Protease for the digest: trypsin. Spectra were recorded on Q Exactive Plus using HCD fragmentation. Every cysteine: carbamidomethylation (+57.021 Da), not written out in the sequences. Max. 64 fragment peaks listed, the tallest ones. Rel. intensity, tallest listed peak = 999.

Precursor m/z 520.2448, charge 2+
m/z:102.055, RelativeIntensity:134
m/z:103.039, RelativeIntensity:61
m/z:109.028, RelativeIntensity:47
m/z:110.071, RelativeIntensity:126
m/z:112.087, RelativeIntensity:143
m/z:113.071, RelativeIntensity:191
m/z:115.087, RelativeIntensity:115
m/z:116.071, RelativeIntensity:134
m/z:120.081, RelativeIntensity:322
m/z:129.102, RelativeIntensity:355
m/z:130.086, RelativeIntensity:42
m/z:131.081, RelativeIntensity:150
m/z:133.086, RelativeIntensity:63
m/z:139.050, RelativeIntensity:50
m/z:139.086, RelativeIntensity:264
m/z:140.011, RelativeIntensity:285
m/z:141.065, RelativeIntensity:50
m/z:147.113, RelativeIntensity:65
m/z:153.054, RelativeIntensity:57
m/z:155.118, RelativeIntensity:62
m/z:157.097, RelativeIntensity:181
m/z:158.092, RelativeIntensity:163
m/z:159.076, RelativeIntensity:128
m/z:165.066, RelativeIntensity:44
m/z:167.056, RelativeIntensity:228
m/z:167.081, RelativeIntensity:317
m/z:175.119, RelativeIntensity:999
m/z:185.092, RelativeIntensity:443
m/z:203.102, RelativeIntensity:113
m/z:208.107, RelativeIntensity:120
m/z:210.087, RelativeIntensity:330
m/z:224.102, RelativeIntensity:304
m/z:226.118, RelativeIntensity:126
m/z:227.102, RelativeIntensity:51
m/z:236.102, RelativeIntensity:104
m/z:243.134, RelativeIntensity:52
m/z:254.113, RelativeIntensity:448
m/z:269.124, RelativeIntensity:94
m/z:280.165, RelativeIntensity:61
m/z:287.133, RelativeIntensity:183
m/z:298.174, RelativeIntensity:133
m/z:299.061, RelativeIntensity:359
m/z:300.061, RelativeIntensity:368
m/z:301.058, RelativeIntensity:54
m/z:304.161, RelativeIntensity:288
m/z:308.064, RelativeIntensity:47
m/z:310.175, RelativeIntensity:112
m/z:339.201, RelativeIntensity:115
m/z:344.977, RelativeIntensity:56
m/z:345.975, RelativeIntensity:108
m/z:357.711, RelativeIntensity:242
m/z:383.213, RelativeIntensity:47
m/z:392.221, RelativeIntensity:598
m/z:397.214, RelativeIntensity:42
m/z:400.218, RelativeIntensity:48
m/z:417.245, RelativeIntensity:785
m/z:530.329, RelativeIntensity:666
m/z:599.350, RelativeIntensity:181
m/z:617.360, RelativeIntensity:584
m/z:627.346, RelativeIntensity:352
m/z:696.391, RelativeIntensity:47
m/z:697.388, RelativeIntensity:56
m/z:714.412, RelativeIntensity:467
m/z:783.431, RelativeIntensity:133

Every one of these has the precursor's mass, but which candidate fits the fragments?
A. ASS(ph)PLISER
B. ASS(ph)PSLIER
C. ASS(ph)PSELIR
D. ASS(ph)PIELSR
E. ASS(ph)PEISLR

Answer: B (ASS(ph)PSLIER). The number of matched b and y ions is 6 for A, 8 for B, 6 for C, 5 for D and 5 for E.

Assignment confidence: very high, 99%
What each peak is: y1 (175.119), y3 (417.245), y4 (530.329), y7-H3PO4²⁺ (392.221), y5 (617.360), y6 (714.412), int PS (185.092), int PS-H2O (167.081), y2 (304.161), y6²⁺ (357.711), y2-NH3 (287.133), y5-H2O (599.350), int PS-CO (157.097), y1-NH3 (158.092), a2 (131.081), imm(R-NH3) (112.087), imm(E) (102.055), y7-H3PO4 (783.431), int PSL (298.174), b2 (159.076), int PSL-H2O (280.165), y6-NH3 (697.388), int IE (243.134), b2-H2O (141.065), y3-NH3 (400.218), b3-H2O (308.064)